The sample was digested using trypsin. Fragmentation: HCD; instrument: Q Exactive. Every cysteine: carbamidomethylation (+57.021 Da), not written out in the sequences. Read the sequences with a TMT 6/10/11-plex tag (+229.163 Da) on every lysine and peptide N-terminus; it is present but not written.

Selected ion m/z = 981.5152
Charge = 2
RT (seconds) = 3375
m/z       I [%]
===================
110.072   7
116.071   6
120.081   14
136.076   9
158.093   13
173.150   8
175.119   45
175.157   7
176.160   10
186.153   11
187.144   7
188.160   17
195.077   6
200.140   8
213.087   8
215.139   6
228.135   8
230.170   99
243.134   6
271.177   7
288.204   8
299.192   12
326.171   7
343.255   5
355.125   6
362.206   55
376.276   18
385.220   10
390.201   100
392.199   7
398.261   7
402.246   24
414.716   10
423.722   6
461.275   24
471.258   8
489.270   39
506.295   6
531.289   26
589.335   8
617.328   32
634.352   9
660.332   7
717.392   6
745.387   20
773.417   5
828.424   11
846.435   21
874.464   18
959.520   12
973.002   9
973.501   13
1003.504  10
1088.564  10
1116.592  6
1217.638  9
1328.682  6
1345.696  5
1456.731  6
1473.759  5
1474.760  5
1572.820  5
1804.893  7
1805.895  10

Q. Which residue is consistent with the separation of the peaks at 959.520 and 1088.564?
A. Delta = 129.044; match: glutamate (E) (residue mass 129.043).

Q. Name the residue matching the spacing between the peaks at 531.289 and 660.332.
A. With a residue mass of 129.043, glutamate (E) matches the gap of 129.043.

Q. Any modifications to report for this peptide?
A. None to report.

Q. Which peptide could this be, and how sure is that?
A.
  CVQQTIETIEENIR, probability 99%

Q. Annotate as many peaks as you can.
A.
m/z 158.093: y1-NH3
m/z 175.119: y1
m/z 187.144: internal-TI-CO
m/z 200.140: internal-VQ-CO
m/z 215.139: internal-TI
m/z 228.135: internal-VQ
m/z 230.170: whole tag
m/z 243.134: internal-IE
m/z 271.177: y2-NH3
m/z 288.204: y2
m/z 362.206: a1
m/z 385.220: y3-NH3
m/z 390.201: b1
m/z 402.246: y3
m/z 461.275: a2
m/z 471.258: b2-H2O
m/z 489.270: b2
m/z 531.289: y4
m/z 589.335: a3
m/z 617.328: b3
m/z 660.332: y5
m/z 717.392: a4
m/z 745.387: b4
m/z 773.417: y6
m/z 828.424: b5-H2O
m/z 846.435: b5
m/z 874.464: y7
m/z 959.520: b6
m/z 973.002: precursor-NH3^2+
m/z 973.501: precursor-NH3^2+ isotope
m/z 1003.504: y8
m/z 1088.564: b7
m/z 1116.592: y9
m/z 1217.638: y10
m/z 1328.682: y11-NH3
m/z 1345.696: y11
m/z 1456.731: y12-NH3
m/z 1473.759: y12
m/z 1474.760: y12 isotope
m/z 1572.820: y13